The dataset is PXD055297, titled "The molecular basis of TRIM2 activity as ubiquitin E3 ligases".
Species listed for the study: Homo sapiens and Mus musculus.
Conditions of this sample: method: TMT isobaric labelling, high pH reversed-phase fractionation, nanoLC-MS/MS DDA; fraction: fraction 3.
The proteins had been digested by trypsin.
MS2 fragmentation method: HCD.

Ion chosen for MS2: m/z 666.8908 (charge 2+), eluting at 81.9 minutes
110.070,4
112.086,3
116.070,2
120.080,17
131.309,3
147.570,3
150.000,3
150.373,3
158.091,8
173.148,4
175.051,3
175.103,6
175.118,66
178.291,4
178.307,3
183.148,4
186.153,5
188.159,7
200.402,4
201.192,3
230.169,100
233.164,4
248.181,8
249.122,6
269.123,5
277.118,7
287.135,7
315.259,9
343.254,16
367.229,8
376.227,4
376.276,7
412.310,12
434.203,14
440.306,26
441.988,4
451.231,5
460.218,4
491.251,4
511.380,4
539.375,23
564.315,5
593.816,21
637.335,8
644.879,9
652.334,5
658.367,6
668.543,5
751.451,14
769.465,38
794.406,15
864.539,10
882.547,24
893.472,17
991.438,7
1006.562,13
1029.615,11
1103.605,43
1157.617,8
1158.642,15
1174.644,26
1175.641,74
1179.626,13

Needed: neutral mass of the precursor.
1331.767 Da, where the mass equals 2 times (m/z − 1.00728).

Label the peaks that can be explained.
230.169 tag ion; 175.118 y1; 769.465 b5; 440.306 b2; 882.547 b6; 539.375 b3; 120.080 imm F; 893.472 y7; 794.406 y6; 434.203 y3-NH3; 751.451 b5-H2O; 1006.562 y8; 412.310 a2; 1029.615 b7; 864.539 b6-H2O; 158.091 y1-NH3; 287.135 y2-NH3; 277.118 int(FE); 658.367 precursor-NH3++; 249.122 int(FE-CO); 451.231 y3; 564.315 y4; 511.380 a3; 491.251 int(ETIF); 112.086 imm R-NH3

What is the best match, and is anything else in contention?
[+229.1629]-PLVETIFER
Estimated confidence: 0.99
Alternative assignments: none

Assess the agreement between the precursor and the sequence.
That is an error of +1.4 ppm, since the calculated m/z is 666.8899.

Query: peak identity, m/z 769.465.
Ion b5 is the peak at m/z 769.465: the first 5 residues (PLVET), charge 1+.